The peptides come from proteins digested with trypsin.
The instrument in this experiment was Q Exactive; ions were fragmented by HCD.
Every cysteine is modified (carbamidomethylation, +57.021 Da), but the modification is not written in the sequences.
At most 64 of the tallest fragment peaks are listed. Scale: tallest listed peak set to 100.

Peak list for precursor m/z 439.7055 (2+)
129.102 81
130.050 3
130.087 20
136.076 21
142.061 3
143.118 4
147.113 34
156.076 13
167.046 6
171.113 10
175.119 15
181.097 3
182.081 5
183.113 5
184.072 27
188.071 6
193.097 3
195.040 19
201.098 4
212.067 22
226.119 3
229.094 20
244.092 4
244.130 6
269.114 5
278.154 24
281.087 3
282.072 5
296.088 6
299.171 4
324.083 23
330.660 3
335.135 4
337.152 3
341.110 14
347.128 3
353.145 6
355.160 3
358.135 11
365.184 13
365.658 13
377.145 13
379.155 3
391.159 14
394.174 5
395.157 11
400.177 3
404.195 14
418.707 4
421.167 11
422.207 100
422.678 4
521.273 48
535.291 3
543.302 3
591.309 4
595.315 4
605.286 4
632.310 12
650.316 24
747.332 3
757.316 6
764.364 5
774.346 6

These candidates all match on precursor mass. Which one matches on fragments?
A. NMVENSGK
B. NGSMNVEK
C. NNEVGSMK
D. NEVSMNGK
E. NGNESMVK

Selected: C, NNEVGSMK. For the b and y ions, the match counts are 2 for A, 2 for B, 9 for C, 3 for D and 2 for E.

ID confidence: high, 99%
Explained peaks:
* 129.102 = y1-18
* 130.087 = y1-17
* 147.113 = y1
* 201.098 = a2
* 212.067 = b2-17
* 226.119 = int VGS-18
* 229.094 = b2
* 244.092 = int NE
* 244.130 = int VGS
* 278.154 = y2
* 341.110 = b3-17
* 358.135 = b3
* 365.184 = y3
* 404.195 = y4-18
* 422.207 = y4
* 521.273 = y5
* 632.310 = y6-18
* 650.316 = y6
* 747.332 = y7-17
* 764.364 = y7